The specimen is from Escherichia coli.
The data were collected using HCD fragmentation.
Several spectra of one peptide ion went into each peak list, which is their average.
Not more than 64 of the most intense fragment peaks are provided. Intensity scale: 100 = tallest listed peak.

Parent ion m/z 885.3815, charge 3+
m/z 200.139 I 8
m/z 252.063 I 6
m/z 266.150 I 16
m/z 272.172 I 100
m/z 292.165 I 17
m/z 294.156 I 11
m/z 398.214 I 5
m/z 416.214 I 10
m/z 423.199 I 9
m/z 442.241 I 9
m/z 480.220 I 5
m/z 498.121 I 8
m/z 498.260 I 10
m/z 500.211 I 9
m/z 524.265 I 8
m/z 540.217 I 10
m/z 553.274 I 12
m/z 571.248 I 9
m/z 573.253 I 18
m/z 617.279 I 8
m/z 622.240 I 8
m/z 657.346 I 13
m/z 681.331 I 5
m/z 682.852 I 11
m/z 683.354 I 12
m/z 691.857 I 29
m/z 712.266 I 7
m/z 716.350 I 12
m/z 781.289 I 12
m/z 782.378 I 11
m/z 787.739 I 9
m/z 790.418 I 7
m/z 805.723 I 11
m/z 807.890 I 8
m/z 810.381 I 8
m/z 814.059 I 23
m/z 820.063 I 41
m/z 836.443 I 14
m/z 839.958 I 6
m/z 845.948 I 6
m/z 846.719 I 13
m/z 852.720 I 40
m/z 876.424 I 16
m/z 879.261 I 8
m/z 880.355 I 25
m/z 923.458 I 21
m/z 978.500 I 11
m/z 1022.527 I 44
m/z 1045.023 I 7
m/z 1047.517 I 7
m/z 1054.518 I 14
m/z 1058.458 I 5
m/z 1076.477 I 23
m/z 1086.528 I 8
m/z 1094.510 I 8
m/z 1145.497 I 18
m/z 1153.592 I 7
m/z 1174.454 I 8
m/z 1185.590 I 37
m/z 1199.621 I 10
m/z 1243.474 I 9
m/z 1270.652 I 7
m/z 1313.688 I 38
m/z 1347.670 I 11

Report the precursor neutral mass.
M = (m/z − 1.00728) × 3 = 2653.123 Da.

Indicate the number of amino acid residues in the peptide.
Number of residues: 23.

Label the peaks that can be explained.
272.172 is y2 +PR, 540.217 is y4 +TS(ph), 712.266 is y6 +GD, 879.261 is y7 +S(ph), 1174.454 is y10 +PVV, 200.139 is b2 +AK, 416.214 is b4 +TD, 553.274 is b5 +H, 681.331 is b7 +GA, 810.381 is b8 +E, 923.458 is b9 +I, 1022.527 is b10 +V, 1185.590 is b11 +Y, 1313.688 is b12 +K, 657.346 is b12 2+, 442.241 is y4-H3PO4, 781.289 is y7-H3PO4, 880.355 is y8-H3PO4, 1076.477 is y10-H3PO4, 1243.474 is y11-H3PO4, 622.240 is y11-H3PO4 2+, 691.857 is b13-H3PO4 2+, 782.378 is a8, 852.720 is p-H3PO4 3+, 292.165 is YK internal

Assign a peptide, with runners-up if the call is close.
AKTDHGAEIVYKS(ph)PVVS(ph)GDTS(ph)PR 0.95

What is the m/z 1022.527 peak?
mz=1022.527; ion=b10; description=the first 10 residues (AKTDHGAEIV), charge 1+